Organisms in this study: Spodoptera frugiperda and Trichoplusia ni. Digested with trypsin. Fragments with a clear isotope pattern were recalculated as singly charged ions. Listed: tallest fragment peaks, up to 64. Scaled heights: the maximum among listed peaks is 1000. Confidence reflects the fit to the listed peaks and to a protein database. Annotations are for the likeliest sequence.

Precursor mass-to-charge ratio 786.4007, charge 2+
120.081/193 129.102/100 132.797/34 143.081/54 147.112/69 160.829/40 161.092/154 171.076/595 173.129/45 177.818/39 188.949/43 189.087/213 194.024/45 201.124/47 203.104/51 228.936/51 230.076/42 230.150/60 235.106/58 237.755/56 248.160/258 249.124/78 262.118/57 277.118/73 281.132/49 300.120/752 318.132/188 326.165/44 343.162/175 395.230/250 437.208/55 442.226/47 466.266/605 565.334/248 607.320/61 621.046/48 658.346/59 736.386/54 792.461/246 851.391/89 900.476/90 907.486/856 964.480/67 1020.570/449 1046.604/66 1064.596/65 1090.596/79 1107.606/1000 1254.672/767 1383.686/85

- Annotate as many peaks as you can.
  y1 +K 147.112; y2 +T 248.160; y3 +F 395.230; y4 +A 466.266; y5 +V 565.334; y7 +NL 792.461; y8 +D 907.486; y9 +I 1020.570; y10 +S 1107.606; y11 +F 1254.672; b2 +ST 189.087; b3 +E 318.132; y1-H2O 129.102; y2-H2O 230.150; b2-H2O 171.076; b3-H2O 300.120; a2 161.092; int(SI-CO) 173.129; int(SI) 201.124; int(DN) 230.076; int(FS) 235.106; int(FT) 249.124; int(EF) 277.118; int(IDN) 343.162; immonium F 120.081

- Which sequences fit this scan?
  STEFSIDNLVAFTK (very strong)

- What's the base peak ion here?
  Peak at m/z 1107.606, assigned y10: the last 10 residues (SIDNLVAFTK), charge 1+.

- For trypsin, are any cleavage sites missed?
  No.